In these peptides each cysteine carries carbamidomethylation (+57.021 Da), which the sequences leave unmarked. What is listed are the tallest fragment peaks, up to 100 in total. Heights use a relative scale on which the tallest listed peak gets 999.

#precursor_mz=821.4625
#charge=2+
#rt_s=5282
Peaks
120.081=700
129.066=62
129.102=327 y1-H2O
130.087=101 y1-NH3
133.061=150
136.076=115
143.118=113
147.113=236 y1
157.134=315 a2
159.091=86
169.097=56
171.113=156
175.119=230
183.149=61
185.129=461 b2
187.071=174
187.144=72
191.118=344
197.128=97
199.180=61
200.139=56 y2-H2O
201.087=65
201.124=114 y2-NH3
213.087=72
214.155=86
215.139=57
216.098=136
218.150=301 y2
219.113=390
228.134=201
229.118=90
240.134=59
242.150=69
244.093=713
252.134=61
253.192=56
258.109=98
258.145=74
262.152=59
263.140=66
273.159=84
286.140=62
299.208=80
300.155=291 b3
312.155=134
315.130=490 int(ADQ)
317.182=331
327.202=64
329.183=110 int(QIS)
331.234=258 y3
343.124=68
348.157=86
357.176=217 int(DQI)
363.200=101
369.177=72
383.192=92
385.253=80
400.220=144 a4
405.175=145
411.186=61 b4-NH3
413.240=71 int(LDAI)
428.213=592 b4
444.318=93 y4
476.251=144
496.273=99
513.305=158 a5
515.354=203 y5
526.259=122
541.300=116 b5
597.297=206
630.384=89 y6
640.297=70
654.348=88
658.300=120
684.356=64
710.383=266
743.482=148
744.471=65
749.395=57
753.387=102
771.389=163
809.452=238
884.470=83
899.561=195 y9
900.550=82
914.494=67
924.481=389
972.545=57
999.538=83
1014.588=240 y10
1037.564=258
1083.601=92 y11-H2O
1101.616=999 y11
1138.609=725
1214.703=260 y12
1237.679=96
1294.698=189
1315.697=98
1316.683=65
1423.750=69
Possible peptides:
#1 IADQISDGVLDAIIAK: highly likely, 90%
Modifications: none | Error: +7.3 ppm | Bonds covered: 12 of 15 | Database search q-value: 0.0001 | Source protein: S-adenosylmethionine synthase (metK, Q1CY83) | Protein positions: 20-35 | Neutral mass: 1640.910 Da | Order taken from the database: I1-A2, G8-L10

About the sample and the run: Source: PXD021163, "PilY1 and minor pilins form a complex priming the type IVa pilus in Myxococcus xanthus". The sample comes from Myxococcus xanthus DK 1622. Conditions of this sample: strain: DK1622 derivative. Cleaved with trypsin. Instrument used: Q Exactive.